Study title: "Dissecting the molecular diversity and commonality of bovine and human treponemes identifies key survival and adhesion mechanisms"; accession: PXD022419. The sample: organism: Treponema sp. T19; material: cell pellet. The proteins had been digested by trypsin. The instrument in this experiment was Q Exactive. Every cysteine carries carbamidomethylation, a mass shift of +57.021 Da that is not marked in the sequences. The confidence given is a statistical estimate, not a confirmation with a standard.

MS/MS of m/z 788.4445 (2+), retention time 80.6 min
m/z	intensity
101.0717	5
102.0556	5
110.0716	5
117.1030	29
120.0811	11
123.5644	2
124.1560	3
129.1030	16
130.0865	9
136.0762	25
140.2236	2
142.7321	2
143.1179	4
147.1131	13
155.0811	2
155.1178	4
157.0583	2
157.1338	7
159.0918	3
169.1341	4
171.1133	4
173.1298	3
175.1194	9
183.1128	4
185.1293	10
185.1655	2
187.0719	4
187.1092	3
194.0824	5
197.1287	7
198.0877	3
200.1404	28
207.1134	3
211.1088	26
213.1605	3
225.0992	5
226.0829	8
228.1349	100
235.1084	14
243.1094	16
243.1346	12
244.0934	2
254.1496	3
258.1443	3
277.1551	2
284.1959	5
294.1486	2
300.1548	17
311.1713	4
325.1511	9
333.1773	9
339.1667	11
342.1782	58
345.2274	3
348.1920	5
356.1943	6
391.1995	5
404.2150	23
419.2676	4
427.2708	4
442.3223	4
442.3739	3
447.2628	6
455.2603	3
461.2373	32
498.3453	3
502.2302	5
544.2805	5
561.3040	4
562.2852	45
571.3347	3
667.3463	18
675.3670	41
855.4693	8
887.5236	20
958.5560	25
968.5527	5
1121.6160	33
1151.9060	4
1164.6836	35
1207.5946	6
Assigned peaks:
- 147.1131: y(1)
- 333.1773: y(3)
- 404.2150: y(4)
- 461.2373: y(5)
- 562.2852: y(6)
- 675.3670: y(7)
- 887.5236: y(9)
- 958.5560: y(10)
- 1121.6160: y(11)
- 228.1349: b(2)
- 342.1782: b(3)
- 455.2603: b(4)
- 129.1030: y(1)-H2O
- 130.0865: y(1)-NH3
- 258.1443: y(2)-H2O
- 544.2805: y(6)-H2O
- 211.1088: b(2)-NH3
- 325.1511: b(3)-NH3
- 200.1404: a(2)
- 427.2708: a(4)
- 143.1179: internal AV-CO
- 171.1133: internal AV
- 185.1655: internal VI-CO
- 187.0719: internal GE
- 207.1134: internal YA-CO
- 213.1605: internal VI
- 235.1084: internal YA
- 243.1094: internal QN
- 277.1551: internal IY
- 284.1959: internal AVI
- 348.1920: internal IYA
- 356.1943: internal QNI
- 391.1995: internal NIY
- 447.2628: internal IYAV
- 101.0717: Imm-Q
- 102.0556: Imm-E
- 136.0762: Imm-Y
What it could be:
* VQNIYAVILTGAGEK (99%)
Bonds covered: 11 of 14 | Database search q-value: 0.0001 | Measured neutral mass: 1574.874 Da